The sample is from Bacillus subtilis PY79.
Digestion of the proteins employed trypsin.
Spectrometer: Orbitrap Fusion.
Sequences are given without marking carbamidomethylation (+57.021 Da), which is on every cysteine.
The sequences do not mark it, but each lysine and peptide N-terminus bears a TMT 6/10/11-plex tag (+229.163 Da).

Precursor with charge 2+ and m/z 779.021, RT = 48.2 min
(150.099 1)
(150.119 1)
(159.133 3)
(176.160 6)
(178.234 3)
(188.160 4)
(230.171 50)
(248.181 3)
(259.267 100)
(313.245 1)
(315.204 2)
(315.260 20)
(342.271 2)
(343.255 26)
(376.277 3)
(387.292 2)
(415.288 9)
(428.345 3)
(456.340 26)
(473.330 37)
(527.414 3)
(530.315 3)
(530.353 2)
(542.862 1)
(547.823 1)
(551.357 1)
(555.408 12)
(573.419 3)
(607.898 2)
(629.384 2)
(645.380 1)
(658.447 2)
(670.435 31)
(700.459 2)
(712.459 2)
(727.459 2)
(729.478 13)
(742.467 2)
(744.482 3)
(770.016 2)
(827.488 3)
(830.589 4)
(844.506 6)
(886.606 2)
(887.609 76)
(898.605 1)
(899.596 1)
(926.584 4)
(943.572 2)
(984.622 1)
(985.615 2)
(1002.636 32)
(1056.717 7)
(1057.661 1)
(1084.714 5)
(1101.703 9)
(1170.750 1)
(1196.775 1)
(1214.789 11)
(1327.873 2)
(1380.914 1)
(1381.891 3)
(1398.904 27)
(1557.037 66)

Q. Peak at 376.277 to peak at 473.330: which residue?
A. The observed gap, 97.053, agrees with the residue mass of proline (P), 97.053.

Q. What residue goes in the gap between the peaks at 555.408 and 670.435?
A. gap=115.027; residue=asparagine (N) with deamidation; residue mass=115.027

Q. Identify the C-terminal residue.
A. Lysine, written K.

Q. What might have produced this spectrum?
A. ILVN(+0.98)GKPK
Match probability: 99%

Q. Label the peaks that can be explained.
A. 230.171 -> tag ion; 315.260 -> a1; 343.255 -> b1; 376.277 -> y1; 387.292 -> internal-GK-CO; 415.288 -> internal-GK; 428.345 -> a2; 456.340 -> b2; 473.330 -> y2; 527.414 -> a3; 530.315 -> internal-N(+0.98)GK; 542.862 -> b6++; 551.357 -> y6++; 555.408 -> b3; 607.898 -> y7++; 629.384 -> internal-VN(+0.98)GK; 670.435 -> b4; 727.459 -> b5; 770.016 -> precursor-H2O++; 830.589 -> y3; 887.609 -> y4; 985.615 -> y5-NH3; 1002.636 -> y5; 1056.717 -> a6; 1084.714 -> b6; 1101.703 -> y6; 1214.789 -> y7; 1557.037 -> precursor

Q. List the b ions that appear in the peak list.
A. b1, b2, b3, b4, b5 and b6.